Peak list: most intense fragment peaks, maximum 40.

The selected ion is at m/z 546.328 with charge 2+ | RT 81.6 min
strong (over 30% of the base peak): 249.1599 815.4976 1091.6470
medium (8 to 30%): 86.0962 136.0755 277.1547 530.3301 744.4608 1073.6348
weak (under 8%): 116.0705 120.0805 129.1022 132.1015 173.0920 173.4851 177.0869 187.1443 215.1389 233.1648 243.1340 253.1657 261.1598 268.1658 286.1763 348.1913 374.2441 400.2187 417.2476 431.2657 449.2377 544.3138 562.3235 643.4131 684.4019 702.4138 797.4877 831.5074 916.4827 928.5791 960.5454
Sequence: YIATILREI
Certainty: confident
Calculated mass: 1090.6386 Da; Matched intensity: 89%; Cleavages seen: 8 of 8; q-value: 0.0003; Source protein: Serine/threonine-protein kinase 25 (STK25, O00506); Location: 116-124; Neutral mass: 1090.641 Da; Order not shown by the fragments: none
Ion assignments:
y(1): 132.10
y(3): 417.25
y(4): 530.33
y(5): 643.41
y(6): 744.46
y(7): 815.50
y(8): 928.58
b(2): 277.15
b(3): 348.19
b(4): 449.24
b(5): 562.32
b(7): 831.51
b(8): 960.55
y(2)-H2O: 243.13
y(3)-NH3: 400.22
y(7)-H2O: 797.49
b(5)-H2O: 544.31
a(2): 249.16
p: 1091.65
AT internal: 173.09
TI-CO internal: 187.14
TI internal: 215.14
IAT-H2O internal: 268.17
IAT internal: 286.18
imm(L/I): 86.10
imm(Y): 136.08

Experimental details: The sample was taken from Homo sapiens. Recorded for this sample: run type: fraction series; strain: SK-N-MC expressing HLA-A*02:01; material: cells; health: Ewing sarcoma; treatment: untreated; extract: HLA class I peptides (bb7.2 immunoprecipitation); fraction: 5. Enzyme field: none; sample not digested. For these measurements the instrument was Orbitrap Fusion.